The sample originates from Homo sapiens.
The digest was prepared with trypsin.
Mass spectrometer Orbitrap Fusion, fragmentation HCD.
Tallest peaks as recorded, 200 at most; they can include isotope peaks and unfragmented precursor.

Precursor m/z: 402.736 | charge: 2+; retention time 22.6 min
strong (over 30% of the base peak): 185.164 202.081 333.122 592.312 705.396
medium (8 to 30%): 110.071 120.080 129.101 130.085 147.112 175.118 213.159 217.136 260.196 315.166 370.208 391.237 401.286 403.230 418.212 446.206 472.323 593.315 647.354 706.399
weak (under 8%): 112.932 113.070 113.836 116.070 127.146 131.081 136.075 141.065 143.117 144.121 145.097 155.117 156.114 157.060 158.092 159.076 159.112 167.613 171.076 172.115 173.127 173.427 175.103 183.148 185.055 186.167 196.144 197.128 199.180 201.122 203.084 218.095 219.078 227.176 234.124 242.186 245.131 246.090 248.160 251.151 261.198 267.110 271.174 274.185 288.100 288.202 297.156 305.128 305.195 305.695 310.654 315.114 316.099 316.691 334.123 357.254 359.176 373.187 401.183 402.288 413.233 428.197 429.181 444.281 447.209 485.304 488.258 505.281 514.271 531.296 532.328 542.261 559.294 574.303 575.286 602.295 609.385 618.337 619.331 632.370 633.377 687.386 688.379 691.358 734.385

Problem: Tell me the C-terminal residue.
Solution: Lysine (K)

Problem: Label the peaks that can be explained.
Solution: 147.112 = y1; 260.196 = y2; 391.237 = y3; 505.281 = y4; 592.312 = y5; 705.396 = y6; 213.159 = b2; 129.101 = y1-H2O; 130.085 = y1-NH3; 242.186 = y2-H2O; 488.258 = y4-NH3; 574.303 = y5-H2O; 575.286 = y5-NH3; 687.386 = y6-H2O; 185.164 = a2; 173.127 = internal LS-CO; 201.122 = internal LS; 202.081 = internal SN; 217.136 = internal MI-CO; 218.095 = internal NM-CO; 245.131 = internal MI; 246.090 = internal NM; 297.156 = internal LSN-H2O; 315.114 = internal SNM-H2O; 315.166 = internal LSN; 333.122 = internal SNM; 359.176 = internal NMI; 446.206 = internal LSNM; 186.167 = a2 iso1; 203.084 = internal SN iso1; 261.198 = y2 iso1; 334.123 = internal SNM iso1; 447.209 = internal LSNM iso1; 593.315 = y5 iso1; 706.399 = y6 iso1

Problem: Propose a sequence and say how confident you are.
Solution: VLSNMIK (firm)

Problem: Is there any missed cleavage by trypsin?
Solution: None present.

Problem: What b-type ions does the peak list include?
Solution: b2.